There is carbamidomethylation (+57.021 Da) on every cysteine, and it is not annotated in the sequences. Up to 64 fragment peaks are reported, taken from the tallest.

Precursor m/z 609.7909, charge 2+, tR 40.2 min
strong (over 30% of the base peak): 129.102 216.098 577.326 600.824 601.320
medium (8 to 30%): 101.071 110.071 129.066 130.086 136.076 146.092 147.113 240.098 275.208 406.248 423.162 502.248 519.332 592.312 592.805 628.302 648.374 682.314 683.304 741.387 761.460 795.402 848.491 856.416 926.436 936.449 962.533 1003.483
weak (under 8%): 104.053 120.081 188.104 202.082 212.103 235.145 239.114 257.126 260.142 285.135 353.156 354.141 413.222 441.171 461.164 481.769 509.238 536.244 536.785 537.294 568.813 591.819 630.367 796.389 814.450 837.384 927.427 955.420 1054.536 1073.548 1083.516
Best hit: TNFDLSQHEK [99%]
Molecular formula: C52H79N15O19
Monoisotopic mass: 1217.5677 Da
Intensity explained: 27%
Explained peaks:
- y1, 147.113
- y5, 628.302
- y6, 741.387
- y7, 856.416
- y8, 1003.483
- y8++, 502.248
- b2, 216.098
- y1-H2O, 129.102
- y1-NH3, 130.086
- b4-NH3, 461.164
- a2, 188.104
- int. SQH, 353.156
- Imm-Q, 101.071
- Imm-H, 110.071
- Imm-F, 120.081

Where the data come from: The proteins had been digested by trypsin. Fragment spectra were generated by HCD and measured on Orbitrap Exploris 480.